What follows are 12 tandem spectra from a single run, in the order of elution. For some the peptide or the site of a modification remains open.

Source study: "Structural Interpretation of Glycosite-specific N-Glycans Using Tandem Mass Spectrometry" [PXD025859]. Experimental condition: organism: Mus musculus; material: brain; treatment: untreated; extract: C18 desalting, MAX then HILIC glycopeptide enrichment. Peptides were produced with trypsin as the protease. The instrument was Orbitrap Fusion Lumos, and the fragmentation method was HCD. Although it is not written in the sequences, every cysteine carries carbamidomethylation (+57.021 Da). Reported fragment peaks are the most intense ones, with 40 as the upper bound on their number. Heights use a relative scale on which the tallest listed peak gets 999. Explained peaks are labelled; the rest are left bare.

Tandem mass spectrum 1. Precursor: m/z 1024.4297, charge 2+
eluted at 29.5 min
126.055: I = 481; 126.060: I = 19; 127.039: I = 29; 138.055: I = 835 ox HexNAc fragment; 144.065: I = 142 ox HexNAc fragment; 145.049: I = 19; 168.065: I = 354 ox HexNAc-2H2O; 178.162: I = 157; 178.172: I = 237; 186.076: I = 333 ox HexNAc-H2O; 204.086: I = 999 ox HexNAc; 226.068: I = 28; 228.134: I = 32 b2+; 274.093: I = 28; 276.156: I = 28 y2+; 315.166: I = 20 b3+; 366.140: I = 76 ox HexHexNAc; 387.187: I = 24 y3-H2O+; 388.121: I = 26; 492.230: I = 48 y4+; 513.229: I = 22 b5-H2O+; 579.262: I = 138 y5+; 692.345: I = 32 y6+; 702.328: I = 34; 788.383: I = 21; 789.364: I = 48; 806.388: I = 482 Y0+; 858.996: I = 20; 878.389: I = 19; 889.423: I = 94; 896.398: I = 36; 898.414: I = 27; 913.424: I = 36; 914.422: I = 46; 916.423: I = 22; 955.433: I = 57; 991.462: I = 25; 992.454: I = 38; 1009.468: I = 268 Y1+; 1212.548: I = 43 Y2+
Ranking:
#1 NISSEEK carrying about 1241 Da of N-glycan of unsettled composition (confidence 90%)

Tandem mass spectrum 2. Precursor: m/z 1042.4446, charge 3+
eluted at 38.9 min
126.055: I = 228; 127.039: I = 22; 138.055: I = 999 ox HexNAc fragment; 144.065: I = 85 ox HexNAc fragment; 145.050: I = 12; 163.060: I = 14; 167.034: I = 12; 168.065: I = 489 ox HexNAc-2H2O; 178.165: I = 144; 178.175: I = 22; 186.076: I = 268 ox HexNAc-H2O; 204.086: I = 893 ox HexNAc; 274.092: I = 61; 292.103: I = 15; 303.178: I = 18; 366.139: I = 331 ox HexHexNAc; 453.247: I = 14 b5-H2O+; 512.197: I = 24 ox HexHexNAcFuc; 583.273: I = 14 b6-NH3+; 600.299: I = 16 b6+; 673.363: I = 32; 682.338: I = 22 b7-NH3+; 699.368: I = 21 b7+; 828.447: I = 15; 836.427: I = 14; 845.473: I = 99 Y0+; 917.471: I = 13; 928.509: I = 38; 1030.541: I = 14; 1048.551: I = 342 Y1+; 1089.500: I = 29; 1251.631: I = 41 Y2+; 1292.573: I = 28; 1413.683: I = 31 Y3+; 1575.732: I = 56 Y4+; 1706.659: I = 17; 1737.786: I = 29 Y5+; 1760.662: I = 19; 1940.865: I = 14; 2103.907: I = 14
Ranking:
#1 ANATIEVK with an N-glycan of about 2280 Da, composition not settled (confidence 90%)

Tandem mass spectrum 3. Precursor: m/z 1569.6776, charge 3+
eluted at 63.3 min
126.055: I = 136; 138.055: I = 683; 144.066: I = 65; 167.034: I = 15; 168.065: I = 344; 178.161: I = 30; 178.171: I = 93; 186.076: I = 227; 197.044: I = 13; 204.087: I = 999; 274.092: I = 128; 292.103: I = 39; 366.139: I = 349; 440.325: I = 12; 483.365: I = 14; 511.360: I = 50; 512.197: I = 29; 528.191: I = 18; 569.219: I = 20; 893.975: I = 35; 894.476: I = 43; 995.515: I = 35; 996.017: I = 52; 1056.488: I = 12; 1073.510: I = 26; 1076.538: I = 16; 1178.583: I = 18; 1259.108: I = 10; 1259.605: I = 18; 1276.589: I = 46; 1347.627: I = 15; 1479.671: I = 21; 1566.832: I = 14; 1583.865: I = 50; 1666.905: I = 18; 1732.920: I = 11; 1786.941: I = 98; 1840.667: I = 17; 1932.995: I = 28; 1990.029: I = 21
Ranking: unknown

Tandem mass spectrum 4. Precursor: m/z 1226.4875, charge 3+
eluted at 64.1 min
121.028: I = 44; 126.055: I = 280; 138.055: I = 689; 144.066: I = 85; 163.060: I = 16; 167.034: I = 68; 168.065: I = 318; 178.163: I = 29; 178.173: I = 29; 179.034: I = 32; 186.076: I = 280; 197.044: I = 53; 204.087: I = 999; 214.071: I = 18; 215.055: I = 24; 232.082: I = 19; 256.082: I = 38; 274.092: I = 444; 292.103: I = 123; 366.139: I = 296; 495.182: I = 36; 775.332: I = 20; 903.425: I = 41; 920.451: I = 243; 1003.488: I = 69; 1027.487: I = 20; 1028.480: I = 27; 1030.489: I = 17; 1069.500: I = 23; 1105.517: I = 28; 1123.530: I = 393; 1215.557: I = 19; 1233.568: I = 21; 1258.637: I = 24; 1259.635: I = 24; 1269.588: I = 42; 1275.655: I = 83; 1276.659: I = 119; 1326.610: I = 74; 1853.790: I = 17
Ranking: none found

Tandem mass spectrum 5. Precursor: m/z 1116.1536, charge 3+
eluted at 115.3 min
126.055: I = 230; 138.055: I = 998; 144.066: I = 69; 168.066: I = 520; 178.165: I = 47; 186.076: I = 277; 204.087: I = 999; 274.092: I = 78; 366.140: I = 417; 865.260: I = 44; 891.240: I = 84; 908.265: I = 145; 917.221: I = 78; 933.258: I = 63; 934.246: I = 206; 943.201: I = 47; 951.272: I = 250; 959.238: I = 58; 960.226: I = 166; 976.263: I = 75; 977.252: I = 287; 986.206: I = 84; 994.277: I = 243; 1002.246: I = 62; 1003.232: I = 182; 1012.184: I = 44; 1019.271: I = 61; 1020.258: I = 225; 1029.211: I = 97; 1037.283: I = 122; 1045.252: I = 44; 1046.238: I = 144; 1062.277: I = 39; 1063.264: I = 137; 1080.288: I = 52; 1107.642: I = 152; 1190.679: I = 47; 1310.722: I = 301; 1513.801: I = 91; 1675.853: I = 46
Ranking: no reliable match

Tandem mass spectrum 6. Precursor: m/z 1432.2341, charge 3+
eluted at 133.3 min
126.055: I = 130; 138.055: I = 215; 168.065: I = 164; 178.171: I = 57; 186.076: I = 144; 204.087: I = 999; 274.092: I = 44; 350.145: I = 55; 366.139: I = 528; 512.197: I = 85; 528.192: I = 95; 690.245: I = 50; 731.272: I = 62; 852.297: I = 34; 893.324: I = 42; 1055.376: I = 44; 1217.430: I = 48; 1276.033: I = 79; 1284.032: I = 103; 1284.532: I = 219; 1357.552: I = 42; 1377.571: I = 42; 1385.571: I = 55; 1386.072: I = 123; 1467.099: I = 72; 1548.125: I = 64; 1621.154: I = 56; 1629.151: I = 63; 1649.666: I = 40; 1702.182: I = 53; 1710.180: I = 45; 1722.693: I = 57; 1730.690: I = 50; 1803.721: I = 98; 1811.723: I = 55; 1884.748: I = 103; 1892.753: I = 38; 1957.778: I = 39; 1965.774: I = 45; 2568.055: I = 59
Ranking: unknown

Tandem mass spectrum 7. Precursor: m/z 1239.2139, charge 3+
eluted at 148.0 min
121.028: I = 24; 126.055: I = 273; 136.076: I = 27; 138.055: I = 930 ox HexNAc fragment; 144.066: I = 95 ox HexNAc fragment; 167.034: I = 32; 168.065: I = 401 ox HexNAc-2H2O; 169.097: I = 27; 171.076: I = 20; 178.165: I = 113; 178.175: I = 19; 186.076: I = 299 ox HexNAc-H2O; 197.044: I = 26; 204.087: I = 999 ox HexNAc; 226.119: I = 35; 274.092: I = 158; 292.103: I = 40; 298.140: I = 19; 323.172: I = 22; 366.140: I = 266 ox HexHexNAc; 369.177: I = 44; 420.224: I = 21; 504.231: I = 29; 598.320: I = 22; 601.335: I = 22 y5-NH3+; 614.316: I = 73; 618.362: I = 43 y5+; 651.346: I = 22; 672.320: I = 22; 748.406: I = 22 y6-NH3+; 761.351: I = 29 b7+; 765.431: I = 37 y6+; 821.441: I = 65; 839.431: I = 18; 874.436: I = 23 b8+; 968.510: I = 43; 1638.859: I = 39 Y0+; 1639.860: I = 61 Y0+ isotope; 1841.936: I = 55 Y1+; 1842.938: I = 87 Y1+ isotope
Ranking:
#1 MTQESALIFPFLNK with an N-glycan of about 2077 Da, composition not settled (confidence 90%)

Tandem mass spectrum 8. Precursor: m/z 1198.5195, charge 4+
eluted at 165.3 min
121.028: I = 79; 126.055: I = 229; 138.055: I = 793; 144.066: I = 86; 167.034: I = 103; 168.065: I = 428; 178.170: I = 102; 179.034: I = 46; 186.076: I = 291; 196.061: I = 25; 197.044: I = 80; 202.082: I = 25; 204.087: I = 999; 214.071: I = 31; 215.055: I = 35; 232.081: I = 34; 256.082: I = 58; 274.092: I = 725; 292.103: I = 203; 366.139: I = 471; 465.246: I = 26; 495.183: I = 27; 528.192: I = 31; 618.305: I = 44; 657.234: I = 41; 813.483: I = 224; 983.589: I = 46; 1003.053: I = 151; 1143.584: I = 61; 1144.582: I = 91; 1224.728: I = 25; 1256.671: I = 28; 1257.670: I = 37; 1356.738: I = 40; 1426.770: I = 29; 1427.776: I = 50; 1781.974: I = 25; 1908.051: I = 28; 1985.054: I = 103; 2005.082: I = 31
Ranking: unassigned

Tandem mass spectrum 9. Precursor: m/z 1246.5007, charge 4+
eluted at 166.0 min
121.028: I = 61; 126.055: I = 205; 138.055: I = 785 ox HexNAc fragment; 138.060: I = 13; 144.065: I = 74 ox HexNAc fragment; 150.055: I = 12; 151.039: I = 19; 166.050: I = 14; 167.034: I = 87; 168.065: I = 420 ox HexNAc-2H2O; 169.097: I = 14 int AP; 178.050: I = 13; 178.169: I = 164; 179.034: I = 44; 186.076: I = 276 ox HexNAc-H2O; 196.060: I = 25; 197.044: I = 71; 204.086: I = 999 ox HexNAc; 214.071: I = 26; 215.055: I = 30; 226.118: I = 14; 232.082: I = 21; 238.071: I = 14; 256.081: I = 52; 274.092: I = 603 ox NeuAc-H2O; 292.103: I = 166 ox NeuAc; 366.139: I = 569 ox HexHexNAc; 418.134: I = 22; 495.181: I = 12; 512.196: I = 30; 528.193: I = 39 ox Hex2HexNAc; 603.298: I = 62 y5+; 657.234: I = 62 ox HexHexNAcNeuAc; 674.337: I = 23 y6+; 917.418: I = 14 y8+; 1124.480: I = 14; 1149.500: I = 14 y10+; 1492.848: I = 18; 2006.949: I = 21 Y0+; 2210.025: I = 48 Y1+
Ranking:
#1 AVISMLNETMNEAPEETK with an N-glycan of about 2976 Da, composition not settled (confidence 90%)

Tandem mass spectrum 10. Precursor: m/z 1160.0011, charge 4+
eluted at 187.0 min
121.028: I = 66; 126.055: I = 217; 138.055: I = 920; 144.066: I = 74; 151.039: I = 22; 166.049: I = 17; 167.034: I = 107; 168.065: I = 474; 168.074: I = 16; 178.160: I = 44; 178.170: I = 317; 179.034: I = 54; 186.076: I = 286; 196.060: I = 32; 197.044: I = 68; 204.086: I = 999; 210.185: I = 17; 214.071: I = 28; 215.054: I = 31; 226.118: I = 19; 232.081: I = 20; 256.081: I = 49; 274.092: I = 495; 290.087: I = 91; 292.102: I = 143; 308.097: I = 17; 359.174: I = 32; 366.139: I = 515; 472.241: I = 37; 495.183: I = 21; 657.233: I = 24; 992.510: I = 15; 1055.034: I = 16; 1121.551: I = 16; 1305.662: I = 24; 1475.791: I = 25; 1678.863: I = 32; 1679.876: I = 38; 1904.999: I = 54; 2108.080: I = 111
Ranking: unidentified

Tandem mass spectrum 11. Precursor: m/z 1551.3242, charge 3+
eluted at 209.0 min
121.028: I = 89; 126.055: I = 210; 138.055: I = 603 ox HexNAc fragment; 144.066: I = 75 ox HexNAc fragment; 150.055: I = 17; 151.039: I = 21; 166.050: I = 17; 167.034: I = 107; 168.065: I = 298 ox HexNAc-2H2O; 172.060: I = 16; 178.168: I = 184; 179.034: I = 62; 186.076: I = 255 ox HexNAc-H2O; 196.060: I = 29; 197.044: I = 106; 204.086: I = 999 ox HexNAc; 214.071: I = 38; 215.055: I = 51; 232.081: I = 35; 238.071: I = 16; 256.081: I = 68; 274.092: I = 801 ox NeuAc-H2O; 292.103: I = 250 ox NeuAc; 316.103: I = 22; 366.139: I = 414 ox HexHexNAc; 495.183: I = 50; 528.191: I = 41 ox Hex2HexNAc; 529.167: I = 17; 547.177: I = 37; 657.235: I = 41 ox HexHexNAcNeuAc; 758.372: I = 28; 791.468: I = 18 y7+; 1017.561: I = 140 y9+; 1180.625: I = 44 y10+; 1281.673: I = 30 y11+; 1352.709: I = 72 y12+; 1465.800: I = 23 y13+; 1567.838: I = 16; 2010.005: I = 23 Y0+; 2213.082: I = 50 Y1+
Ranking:
#1 EEN[Glycan:HexNAc4Hex5Fuc1NeuAc3]ATIATYPEFGVLDLK (confidence 90%)
Stretches of unproven order: E1-T5, P10-E11, F12-K18

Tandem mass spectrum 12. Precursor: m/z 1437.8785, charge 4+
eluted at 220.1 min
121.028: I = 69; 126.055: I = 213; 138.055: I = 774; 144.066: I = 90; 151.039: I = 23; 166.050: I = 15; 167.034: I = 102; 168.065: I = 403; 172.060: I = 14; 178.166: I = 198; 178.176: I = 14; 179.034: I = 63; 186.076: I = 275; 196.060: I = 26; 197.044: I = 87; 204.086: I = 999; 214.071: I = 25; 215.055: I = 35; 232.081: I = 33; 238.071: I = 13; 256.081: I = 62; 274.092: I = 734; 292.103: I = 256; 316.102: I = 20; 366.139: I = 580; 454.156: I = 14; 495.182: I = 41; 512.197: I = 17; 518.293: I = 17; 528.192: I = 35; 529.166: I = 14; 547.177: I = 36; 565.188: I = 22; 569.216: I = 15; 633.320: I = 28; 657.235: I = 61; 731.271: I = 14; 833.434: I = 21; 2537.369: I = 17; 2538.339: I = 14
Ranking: no confident match